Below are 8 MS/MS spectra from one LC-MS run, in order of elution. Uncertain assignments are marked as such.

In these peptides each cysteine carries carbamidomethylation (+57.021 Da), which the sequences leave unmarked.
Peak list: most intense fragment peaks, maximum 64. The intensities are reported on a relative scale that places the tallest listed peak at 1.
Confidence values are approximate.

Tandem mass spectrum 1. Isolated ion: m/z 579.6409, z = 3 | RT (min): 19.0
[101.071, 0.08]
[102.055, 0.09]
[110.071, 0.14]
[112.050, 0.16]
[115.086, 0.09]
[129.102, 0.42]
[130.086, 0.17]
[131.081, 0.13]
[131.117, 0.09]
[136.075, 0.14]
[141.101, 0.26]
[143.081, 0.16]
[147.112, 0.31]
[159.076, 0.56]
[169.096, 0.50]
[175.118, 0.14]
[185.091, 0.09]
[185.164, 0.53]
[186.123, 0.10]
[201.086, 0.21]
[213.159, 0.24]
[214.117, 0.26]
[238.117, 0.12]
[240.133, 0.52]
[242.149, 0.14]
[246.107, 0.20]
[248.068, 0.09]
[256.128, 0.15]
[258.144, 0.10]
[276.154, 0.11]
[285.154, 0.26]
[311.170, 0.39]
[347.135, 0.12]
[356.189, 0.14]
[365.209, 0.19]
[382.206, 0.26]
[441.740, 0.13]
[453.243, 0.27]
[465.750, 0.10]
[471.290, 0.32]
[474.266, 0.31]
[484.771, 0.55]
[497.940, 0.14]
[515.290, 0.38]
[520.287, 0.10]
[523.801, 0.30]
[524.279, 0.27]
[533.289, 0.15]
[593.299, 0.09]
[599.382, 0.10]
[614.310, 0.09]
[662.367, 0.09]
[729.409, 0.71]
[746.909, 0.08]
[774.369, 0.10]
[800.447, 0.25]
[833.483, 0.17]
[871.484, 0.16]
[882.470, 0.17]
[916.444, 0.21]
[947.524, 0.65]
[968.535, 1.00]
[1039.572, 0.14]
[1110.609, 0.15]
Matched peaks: 147.112 y1 | 276.154 y2 | 533.289 y4 | 729.409 y6 | 365.209 y6(2+) | 800.447 y7 | 871.484 y8 | 968.535 y9 | 484.771 y9(2+) | 1039.572 y10 | 520.287 y10(2+) | 129.102 y1-18 | 130.086 y1-17 | 258.144 y2-18 | 916.444 b11-18 | 214.117 internal AAA | 240.133 internal APA | 311.170 internal APAA | 102.055 immonium E
Suggested sequence: TDAPAAAPAPAAPVKEEK at M+3
Estimated probability: 0.90
Intensity explained: 39%
Backbone bonds with an ion: 8 of 17
Source protein: Elongation factor 1-delta-like isoform X1 (LOC116290423, A0A6P8HL25)
Measured neutral mass: 1735.901 Da (M+3 peak)

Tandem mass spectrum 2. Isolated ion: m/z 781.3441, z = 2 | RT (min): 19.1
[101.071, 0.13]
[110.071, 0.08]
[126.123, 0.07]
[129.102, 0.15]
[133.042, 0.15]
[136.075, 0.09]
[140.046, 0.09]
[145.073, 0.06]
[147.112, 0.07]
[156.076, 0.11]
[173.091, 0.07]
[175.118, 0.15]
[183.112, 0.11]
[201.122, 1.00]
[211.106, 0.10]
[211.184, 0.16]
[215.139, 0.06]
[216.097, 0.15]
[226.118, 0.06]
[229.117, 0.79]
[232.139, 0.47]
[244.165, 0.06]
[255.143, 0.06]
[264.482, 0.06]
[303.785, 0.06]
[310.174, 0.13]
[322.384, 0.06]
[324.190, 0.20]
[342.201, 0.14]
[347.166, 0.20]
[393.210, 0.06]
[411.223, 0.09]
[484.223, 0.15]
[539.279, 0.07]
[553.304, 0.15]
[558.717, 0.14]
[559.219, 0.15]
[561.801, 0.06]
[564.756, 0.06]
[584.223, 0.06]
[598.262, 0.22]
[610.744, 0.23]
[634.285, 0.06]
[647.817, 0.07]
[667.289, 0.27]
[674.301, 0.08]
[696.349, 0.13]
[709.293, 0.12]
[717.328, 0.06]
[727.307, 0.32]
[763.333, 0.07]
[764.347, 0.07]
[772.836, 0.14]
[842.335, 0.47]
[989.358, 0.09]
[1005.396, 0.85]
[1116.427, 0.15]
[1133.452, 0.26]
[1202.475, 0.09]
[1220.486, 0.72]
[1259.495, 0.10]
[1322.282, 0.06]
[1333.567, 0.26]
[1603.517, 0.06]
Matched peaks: 175.118 y1 | 232.139 y2 | 347.166 y3 | 484.223 y4 | 598.262 y5 | 727.307 y6 | 842.335 y7 | 1005.396 y8 | 1133.452 y9 | 1220.486 y10 | 610.744 y10(2+) | 1333.567 y11 | 667.289 y11(2+) | 229.117 b2 | 342.201 b3 | 709.293 y6-18 | 1116.427 y9-17 | 558.717 y9-17(2+) | 1202.475 y10-18 | 211.106 b2-18 | 324.190 b3-18 | 411.223 b4-18 | 539.279 b5-18 | 201.122 a2 | 772.836 prec-17(2+) | 216.097 internal SQ | 101.071 immonium Q | 110.071 immonium H | 136.075 immonium Y | 559.219 y9-17(2+) M+1
Suggested sequence: EVLSQYDENHDGR
Estimated probability: 0.99
Intensity explained: 74%
Backbone bonds with an ion: 11 of 12
Source protein: Calbindin-32-like isoform X1 (LOC116306424, A0A6P8J2P9)
Measured neutral mass: 1560.674 Da

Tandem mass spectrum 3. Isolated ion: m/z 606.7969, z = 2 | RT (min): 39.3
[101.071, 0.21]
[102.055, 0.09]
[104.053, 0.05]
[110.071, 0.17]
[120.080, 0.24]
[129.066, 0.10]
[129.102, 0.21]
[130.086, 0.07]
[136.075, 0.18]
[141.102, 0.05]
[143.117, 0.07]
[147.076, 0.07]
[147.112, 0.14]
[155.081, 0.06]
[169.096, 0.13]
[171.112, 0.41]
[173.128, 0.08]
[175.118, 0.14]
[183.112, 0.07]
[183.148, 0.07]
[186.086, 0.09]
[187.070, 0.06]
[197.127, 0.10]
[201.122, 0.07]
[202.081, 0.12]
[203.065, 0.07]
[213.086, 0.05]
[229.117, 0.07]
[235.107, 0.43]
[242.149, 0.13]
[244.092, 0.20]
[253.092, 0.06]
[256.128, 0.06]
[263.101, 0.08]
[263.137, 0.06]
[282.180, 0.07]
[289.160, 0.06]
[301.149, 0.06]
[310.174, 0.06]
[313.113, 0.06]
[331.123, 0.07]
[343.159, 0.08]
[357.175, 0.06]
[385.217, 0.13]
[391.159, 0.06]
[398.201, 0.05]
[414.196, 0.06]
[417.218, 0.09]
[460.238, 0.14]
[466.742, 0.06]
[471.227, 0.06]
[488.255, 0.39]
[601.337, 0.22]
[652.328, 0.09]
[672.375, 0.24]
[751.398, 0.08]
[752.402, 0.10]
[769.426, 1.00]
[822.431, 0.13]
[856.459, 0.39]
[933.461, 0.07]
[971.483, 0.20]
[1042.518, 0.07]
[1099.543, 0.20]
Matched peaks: 147.112 y1 | 310.174 y2 | 652.328 y5 | 751.398 y6 | 822.431 y7 | 263.101 b2 | 391.159 b3 | 129.102 y1-18 | 130.086 y1-17 | 933.461 y8-17 | 466.742 y8-18(2+) | 235.107 a2 | 101.071 immonium Q | 102.055 immonium E | 120.080 immonium F | 136.075 immonium Y
Suggested sequence: DFQAVNEVYK
Estimated probability: 0.90
Intensity explained: 26%
Backbone bonds with an ion: 6 of 9
Source protein: 2-iminobutanoate/2-iminopropanoate deaminase-like isoform X2 (LOC116288938, A0A6P8HGF7)
Measured neutral mass: 1211.579 Da

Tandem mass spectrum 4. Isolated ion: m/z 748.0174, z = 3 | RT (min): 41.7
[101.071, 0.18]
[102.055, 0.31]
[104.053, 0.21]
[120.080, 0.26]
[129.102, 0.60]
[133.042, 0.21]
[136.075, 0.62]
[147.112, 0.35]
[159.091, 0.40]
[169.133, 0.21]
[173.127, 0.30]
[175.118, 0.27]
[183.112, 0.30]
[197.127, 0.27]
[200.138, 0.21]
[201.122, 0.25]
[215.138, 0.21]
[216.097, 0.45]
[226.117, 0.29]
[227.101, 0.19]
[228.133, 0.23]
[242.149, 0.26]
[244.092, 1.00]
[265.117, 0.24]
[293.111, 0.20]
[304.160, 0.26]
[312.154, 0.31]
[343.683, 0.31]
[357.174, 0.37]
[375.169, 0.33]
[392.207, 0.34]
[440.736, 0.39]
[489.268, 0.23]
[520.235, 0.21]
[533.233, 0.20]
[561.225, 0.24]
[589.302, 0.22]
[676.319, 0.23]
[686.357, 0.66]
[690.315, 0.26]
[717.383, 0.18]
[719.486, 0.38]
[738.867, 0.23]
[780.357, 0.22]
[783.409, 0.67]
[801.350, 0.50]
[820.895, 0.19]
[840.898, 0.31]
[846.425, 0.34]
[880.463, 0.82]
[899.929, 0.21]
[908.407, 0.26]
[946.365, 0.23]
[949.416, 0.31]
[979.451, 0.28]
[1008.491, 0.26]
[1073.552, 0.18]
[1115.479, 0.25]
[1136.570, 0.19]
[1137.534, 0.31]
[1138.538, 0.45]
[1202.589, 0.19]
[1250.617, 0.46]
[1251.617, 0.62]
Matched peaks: 175.118 y1 | 589.302 y5 | 686.357 y6 | 343.683 y6(2+) | 783.409 y7 | 392.207 y7(2+) | 880.463 y8 | 440.736 y8(2+) | 840.898 y16(2+) | 561.225 b6 | 533.233 a6 | 101.071 immonium Q | 102.055 immonium E | 136.075 immonium Y
Suggested sequence: GGPEGYPGPSYGNQPPPPYPGR at M+1
Estimated probability: 0.90
Intensity explained: 27%
Backbone bonds with an ion: 6 of 21
Source protein: ADAM10 endopeptidase (LOC116308772, A0A6P8J5X0)
Measured neutral mass: 2241.030 Da (M+1 peak)

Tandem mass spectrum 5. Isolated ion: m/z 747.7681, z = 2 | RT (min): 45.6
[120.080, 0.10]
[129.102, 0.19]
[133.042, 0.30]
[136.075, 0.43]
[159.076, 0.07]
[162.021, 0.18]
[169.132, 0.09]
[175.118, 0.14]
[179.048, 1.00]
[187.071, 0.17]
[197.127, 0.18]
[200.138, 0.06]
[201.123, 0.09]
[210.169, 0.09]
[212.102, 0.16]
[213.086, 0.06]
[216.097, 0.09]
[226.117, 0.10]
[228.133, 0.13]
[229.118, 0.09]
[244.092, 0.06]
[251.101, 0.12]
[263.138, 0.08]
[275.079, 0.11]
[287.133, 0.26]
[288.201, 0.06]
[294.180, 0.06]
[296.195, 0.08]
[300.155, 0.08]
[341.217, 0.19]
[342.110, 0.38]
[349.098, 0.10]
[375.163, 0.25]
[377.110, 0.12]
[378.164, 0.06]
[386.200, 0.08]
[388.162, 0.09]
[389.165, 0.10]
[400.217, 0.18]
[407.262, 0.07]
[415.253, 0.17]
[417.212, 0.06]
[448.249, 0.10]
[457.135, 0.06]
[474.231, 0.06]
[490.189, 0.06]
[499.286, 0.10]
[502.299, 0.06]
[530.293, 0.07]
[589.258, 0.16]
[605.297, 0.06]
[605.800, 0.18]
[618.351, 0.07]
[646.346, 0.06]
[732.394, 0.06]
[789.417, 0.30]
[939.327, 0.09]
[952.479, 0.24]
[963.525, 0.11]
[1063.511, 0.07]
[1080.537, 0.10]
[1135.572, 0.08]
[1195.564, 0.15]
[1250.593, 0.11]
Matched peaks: 179.048 y1 | 342.110 y2 | 457.135 y3 | 349.098 b3 | 939.327 b8 | 375.163 internal PNY | 377.110 internal CTD | 378.164 internal YVD | 474.231 internal PNYV | 490.189 internal DPNY | 589.258 internal PNYVD | 133.042 immonium C(cam) | 136.075 immonium Y
Suggested sequence: GMCTDPNYVDYC
Estimated probability: 0.85
Lower-ranked matches: something else, probability 0.15
Intensity explained: 35%
Backbone bonds with an ion: 5 of 11
Source protein: Metalloendopeptidase (LOC116290089, A0A6P8HBG8)
Measured neutral mass: 1493.522 Da

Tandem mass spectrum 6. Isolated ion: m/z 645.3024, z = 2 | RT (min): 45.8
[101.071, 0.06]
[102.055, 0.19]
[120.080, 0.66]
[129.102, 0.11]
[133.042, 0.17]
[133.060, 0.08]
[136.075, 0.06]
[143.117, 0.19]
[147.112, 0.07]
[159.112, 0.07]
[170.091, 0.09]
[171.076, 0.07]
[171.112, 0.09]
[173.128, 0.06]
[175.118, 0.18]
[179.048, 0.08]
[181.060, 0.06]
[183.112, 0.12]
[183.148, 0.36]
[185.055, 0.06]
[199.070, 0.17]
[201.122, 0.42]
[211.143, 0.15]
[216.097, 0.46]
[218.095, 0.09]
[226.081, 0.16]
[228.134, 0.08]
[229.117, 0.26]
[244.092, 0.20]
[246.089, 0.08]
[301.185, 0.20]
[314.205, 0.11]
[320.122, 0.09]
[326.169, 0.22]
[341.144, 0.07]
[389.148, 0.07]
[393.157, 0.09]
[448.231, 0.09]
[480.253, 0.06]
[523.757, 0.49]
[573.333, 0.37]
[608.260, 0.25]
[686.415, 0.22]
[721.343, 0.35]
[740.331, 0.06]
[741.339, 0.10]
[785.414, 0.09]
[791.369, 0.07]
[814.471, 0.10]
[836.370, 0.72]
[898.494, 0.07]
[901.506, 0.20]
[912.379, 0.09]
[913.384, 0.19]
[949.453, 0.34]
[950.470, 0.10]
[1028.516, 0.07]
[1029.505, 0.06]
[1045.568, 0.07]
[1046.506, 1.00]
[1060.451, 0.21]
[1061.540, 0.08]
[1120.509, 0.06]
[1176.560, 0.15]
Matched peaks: 175.118 y1 | 573.333 y5 | 949.453 y8 | 1046.506 y9 | 523.757 y9(2+) | 244.092 b2 | 341.144 b3 | 226.081 b2-18 | 102.055 a1 | 216.097 a2
Suggested sequence: ENPMMNGEVLR
Estimated probability: 0.45
Lower-ranked matches: something else, probability 0.55
Measured neutral mass: 1288.590 Da

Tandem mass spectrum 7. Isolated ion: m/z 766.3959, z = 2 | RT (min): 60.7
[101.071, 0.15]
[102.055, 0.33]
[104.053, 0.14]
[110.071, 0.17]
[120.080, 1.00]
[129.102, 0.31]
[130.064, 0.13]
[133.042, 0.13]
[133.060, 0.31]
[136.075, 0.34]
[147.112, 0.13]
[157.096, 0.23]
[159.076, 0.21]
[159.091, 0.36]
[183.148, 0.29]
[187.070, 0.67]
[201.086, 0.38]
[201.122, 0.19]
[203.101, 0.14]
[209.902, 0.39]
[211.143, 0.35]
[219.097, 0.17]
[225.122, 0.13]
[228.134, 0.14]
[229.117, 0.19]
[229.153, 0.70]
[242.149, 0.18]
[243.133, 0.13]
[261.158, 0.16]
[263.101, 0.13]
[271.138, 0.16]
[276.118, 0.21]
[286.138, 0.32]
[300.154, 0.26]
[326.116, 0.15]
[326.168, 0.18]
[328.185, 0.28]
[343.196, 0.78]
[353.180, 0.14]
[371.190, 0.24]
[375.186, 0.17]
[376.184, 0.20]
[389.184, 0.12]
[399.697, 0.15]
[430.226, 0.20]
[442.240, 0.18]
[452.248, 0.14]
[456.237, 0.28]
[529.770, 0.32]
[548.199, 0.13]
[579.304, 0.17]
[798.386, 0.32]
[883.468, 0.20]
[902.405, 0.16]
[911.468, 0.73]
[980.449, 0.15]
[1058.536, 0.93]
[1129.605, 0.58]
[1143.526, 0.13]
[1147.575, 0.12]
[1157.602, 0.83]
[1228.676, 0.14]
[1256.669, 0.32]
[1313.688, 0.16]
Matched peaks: 219.097 y2 | 276.118 y3 | 375.186 y4 | 798.386 b7 | 399.697 b7(2+) | 911.468 b8 | 456.237 b8(2+) | 1058.536 b9 | 529.770 b9(2+) | 1157.602 b10 | 579.304 b10(2+) | 1256.669 b11 | 1313.688 b12 | 201.086 y2-18 | 883.468 a8 | 1129.605 a10 | 1228.676 a11 | 286.138 internal VGE | 102.055 immonium E | 120.080 immonium F
Suggested sequence: RPFPGENIFVVGEA
Estimated probability: 0.90
Intensity explained: 43%
Backbone bonds with an ion: 6 of 13
Source protein: Amine oxidase (LOC116296883, A0A6P8HWT9)
Measured neutral mass: 1530.777 Da

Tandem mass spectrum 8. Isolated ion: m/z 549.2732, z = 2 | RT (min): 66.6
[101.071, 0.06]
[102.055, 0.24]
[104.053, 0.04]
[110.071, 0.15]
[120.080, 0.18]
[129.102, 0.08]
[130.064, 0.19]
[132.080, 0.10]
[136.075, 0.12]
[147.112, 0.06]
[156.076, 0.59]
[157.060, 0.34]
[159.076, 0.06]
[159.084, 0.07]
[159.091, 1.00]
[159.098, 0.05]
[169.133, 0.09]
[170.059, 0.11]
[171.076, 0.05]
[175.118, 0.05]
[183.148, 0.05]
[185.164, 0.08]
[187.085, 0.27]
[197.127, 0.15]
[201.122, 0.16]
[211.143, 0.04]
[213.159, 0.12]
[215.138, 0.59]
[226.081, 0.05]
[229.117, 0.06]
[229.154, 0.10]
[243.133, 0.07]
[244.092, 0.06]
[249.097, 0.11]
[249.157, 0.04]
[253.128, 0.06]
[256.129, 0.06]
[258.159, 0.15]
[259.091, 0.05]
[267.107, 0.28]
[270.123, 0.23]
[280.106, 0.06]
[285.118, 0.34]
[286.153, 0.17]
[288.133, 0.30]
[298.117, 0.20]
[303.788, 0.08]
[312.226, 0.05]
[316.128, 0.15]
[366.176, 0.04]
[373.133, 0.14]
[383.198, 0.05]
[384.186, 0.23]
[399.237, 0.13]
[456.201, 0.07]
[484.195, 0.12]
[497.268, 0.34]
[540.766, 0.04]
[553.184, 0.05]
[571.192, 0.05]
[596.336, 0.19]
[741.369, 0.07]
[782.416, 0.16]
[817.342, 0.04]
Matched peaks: 156.076 y1 | 285.118 y2 | 384.186 y3 | 497.268 y4 | 596.336 y5 | 782.416 y6 | 316.128 b2 | 267.107 y2-18 | 366.176 y3-18 | 298.117 b2-18 | 484.195 b3-18 | 102.055 a1 | 288.133 a2 | 185.164 internal VL-28 | 201.122 internal VE-28 | 213.159 internal VL | 229.117 internal VE | 258.159 internal WV-28 | 286.153 internal WV | 312.226 internal VLV | 399.237 internal WVL | 110.071 immonium H | 159.091 immonium W
Suggested sequence: EWWVLVEH
Estimated probability: 0.99
Intensity explained: 55%
Backbone bonds with an ion: 6 of 7
Source protein: Natterin-4-like (LOC116306141, A0A6P8IY19)
Measured neutral mass: 1096.532 Da

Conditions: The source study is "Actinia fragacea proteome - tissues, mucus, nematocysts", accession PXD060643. This sample is of Actinia fragacea origin. Conditions of this sample: extract: SDT buffer protein extract, trypsin digest. Protein digestion was performed with trypsin. The measurements used Q Exactive HF as the mass spectrometer and HCD for fragmentation.